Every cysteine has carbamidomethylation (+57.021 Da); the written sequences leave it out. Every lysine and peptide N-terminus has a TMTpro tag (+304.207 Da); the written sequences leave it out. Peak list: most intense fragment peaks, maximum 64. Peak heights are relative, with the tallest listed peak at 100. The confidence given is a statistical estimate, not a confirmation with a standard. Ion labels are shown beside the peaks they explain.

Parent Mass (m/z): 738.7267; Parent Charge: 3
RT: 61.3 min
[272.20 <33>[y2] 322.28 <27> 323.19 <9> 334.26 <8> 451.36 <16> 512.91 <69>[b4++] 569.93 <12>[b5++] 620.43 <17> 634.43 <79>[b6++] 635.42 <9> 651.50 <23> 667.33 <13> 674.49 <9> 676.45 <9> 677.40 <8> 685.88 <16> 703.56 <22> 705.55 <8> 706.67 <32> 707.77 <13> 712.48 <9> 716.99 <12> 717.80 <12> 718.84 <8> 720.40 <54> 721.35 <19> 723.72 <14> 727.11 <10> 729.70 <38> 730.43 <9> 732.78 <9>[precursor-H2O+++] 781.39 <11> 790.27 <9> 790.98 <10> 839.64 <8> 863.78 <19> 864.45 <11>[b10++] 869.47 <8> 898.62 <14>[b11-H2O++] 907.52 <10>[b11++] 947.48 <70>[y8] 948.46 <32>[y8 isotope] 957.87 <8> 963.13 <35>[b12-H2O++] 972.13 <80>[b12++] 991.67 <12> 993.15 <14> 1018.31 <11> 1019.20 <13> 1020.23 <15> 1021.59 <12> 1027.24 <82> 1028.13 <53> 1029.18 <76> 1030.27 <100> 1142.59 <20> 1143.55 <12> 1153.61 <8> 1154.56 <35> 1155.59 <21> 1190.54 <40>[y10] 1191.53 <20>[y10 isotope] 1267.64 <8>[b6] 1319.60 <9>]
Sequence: KATDNEPSQFSEPR (prob. 99%)
Elemental formula: C83[13C]14H154N22[15N]4O32
Calculated mass: 2213.1574 Da
Matched intensity: 34%
Source protein: EMILIN-2 (EMILIN2, Q9BXX0)
Location: 142-155
Organism: Homo sapiens
Precursor neutral mass: 2213.158 Da

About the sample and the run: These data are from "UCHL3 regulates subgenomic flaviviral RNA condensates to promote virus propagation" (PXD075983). Source organism: Homo sapiens. Digestion: trypsin. The measurements used Q Exactive HF as the mass spectrometer and CID for fragmentation. Fragment masses are of low resolution, good to about 0.5 m/z.